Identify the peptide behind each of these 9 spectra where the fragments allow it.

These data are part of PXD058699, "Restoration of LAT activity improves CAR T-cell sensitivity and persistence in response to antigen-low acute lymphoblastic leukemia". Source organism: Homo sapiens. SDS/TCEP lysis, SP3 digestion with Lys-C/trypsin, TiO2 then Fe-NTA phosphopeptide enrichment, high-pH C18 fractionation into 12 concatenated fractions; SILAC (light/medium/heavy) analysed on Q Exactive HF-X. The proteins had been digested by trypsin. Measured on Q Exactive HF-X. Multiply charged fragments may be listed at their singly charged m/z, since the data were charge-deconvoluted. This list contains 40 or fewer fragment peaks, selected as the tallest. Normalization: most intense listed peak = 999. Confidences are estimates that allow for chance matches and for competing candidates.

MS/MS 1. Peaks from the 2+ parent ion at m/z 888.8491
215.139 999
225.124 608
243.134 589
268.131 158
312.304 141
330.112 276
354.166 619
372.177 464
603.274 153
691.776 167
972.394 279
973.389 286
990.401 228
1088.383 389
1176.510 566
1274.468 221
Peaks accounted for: y9 1088.383, y11 +SV 1274.468, b2 +EI 243.134, b3 +E 372.177, y9-H3PO4 990.401, y11-H3PO4 1176.510, b2-H2O 225.124, b3-H2O 354.166, a2 215.139
Interpretation: EIEMSVDDDDINSS(+79.97)K
Conf.: 0.50
Alternatives: EIEMSVDDDDINS(+79.97)SK [0.40]
Source protein: Anillin (ANLN, Q9NQW6)

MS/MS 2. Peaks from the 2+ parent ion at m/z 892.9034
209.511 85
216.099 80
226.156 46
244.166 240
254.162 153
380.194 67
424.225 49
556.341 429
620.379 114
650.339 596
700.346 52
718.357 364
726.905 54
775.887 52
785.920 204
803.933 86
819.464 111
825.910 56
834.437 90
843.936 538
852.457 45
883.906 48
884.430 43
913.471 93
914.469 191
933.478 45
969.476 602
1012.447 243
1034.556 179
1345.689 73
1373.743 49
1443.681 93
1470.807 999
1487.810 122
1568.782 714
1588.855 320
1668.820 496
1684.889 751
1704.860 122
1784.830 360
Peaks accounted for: y2 +PK 244.166, y6 718.357, b2 +RP 254.162, y2-H2O 226.156, y6-H3PO4 620.379, y6-H2O 700.346, b10-H3PO4 969.476, b14-H3PO4 1443.681, precursor-H2O²⁺ 883.906
Interpretation: RPGNSTVTSS(+79.97)PPVT(+79.97)PK
Conf.: 0.40
Alternatives: RPGNSTVTS(+79.97)SPPVT(+79.97)PK [0.05]; other [0.55]

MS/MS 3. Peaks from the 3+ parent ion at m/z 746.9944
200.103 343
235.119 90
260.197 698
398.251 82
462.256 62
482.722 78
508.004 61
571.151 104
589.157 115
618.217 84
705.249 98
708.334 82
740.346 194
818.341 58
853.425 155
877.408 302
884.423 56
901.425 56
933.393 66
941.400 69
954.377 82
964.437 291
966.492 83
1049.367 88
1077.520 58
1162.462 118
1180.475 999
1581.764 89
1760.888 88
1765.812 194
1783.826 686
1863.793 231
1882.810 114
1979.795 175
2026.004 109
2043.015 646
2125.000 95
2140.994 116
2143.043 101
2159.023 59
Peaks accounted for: y2 +IK 260.197, y4 +SD 462.256, y6 +YD 740.346, y7 +H 877.408, y8 +S 964.437, y8²⁺ 482.722, y9 +L 1077.520, b3 +IQR 398.251, b8 1049.367, b9 +L 1162.462, b16 1979.795, b16-H3PO4²⁺ 941.400
Interpretation: IQRS(+79.97)S(+79.97)STELLSHYDSDIK
Conf.: 0.20
Alternatives: IQRS(+79.97)SS(+79.97)TELLSHYDSDIK [0.20]; IQRSS(+79.97)S(+79.97)TELLSHYDSDIK [0.15]; IQRS(+79.97)SST(+79.97)ELLSHYDSDIK [0.10]; other [0.35]

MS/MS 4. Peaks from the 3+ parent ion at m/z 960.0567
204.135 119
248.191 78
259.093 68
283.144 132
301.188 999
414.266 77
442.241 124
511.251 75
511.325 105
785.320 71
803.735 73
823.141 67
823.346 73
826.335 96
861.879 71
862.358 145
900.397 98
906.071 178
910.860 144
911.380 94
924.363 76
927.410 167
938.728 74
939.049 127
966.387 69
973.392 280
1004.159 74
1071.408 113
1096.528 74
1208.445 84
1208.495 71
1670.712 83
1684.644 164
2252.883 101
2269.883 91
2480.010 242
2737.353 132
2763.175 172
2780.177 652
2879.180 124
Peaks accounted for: y2 +GK 204.135, y3 +P 301.188, y4 +L 414.266, y5 +P 511.325, y10 1096.528, y15 1670.712, y20 2269.883, b4 442.241, b10 1208.445, y20-NH3 2252.883, b9-H3PO4 973.392, b14-H3PO4²⁺ 785.320, b15-H3PO4 1684.644, b16-H3PO4²⁺ 924.363, b22-H3PO4 2480.010, precursor-H3PO4³⁺ 927.410, precursor-CH4SO³⁺ 938.728
Interpretation: GRLDS(+79.97)SEMDHSENEDYTM(+15.99)SSPLPGK
Conf.: 0.50
Alternatives: GRLDSS(+79.97)EMDHSENEDYTM(+15.99)SSPLPGK [0.40]
Source protein: Sister chromatid cohesion protein PDS5 homolog B (PDS5B, Q9NTI5)

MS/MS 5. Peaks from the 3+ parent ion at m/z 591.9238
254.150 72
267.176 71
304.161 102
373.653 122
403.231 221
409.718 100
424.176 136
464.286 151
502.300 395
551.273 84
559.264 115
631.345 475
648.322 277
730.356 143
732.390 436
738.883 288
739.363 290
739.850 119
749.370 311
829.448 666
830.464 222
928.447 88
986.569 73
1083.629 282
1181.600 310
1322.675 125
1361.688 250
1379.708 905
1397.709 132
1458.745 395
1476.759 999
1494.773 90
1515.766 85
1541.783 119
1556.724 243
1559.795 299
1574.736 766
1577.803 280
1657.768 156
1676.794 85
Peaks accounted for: y2 +ER 304.161, y3 +V 403.231, y4 +V 502.300, y5 +E 631.345, y6 +T 732.390, y7 +P 829.448, y13-H3PO4 1397.709, y13-NH3²⁺ 739.850, y14-H3PO4 1494.773, y14-H2O 1574.736, b8-H3PO4²⁺ 424.176, precursor-H3PO4³⁺ 559.264
Interpretation: T(+79.97)PGSRQAS(+79.97)PTEVVER
Conf.: 0.85
Alternatives: T(+79.97)PGS(+79.97)RQASPTEVVER [0.10]
Calculated mass: 1772.7496 Da; Source protein: Pumilio homolog 2 (PUM2, Q8TB72)

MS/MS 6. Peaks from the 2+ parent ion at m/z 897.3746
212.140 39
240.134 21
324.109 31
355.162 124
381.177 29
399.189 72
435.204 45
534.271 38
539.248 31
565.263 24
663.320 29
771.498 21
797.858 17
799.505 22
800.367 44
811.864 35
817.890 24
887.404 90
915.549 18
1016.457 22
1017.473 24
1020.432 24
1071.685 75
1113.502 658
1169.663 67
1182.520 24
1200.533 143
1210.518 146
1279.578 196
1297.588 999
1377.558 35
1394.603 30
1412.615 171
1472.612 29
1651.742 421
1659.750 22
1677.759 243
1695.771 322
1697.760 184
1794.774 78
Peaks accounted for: y3 +MER 435.204, y4 +V 534.271, y5 +E 663.320, y6 +H 800.367, y7 +S 887.404, y8 +E 1016.457, y9 +P 1113.502, y10 +S 1200.533, y11 +P 1297.588, y12 +D 1412.615, y10-H2O 1182.520, y11-H2O 1279.578, y12-H2O 1394.603, y14-H3PO4²⁺ 797.858, b4-H3PO4 399.189
Interpretation: TS(+79.97)IDPSPESHEVMER
Conf.: 0.80
Alternatives: T(+79.97)SIDPSPESHEVMER [0.20]
Source protein: Shugoshin 2 (SGO2, Q562F6)

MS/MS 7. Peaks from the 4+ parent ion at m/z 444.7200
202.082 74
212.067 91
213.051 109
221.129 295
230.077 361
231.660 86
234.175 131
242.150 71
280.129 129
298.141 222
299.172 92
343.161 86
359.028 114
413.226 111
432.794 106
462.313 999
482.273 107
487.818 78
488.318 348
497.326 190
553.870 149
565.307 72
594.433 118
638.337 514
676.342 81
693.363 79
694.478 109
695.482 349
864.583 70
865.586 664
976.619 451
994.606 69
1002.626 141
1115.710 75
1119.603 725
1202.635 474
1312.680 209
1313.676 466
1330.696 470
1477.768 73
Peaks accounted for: y3 +THR 413.226, y5 +PQ 638.337, y9 1119.603, y10-H3PO4 1202.635, y11-H3PO4 1330.696, y12-H3PO4 1477.768, internal PLRD 482.273
Interpretation: VTFQT(+79.97)PLRDPQTHR
Conf.: 0.80
Alternatives: VT(+79.97)FQTPLRDPQTHR [0.10]
Source protein: Transforming acidic coiled-coil-containing protein 3 (TACC3, Q9Y6A5)

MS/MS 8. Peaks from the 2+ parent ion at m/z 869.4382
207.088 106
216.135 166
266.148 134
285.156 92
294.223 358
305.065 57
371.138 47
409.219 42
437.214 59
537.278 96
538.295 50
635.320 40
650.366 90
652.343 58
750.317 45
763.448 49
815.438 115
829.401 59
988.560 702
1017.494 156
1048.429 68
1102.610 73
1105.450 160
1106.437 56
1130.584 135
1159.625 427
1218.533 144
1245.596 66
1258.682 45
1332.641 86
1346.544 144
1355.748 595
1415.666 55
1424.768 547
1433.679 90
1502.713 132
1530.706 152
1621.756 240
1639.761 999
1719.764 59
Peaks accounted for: y3 +FSR 409.219, y4 +Q 537.278, y5 +I 650.366, y6 +L 763.448, y8 +PQ 988.560, y9 +N 1102.610, y10 +G 1159.625, y11 +V 1258.682, y12 +P 1355.748, b2 +SK 216.135, b7 750.317, y13-H3PO4 1424.768, b3-H3PO4 285.156, b6-H3PO4 538.295, b7-H3PO4 652.343
Interpretation: SKS(+79.97)PVGNPQLIQFSR
Conf.: 0.98
Alternatives: -
Calculated mass: 1736.8611 Da; Source protein: Meiosis regulator and mRNA stability factor 1 (MARF1, Q9Y4F3)

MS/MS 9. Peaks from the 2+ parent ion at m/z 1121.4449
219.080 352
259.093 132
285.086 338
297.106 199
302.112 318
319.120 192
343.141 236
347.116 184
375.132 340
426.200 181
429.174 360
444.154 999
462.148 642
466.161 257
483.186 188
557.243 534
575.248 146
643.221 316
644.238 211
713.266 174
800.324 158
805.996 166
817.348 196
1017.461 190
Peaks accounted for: y2 +DY 297.106, y3 +W 483.186, y4 +C(+57.02) 643.221, b3 +DMQ 375.132, b5 +SI 575.248, b7 +QN 817.348, b9 +SL 1017.461, b4-H2O 444.154, b5-H2O 557.243, b7-NH3 800.324, a2 219.080, internal WD 302.112, internal C(+57.02)W-CO 319.120, internal C(+57.02)W 347.116
Interpretation: DMQSIQNSLQS(+79.97)SSLC(+57.02)WDY
Conf.: 0.35
Alternatives: DMQSIQNSLQSS(+79.97)SLC(+57.02)WDY [0.25]; DMQSIQNSLQSSS(+79.97)LC(+57.02)WDY [0.25]; other [0.15]
Source protein: Centrosomal protein of 57 kDa (CEP57, Q86XR8)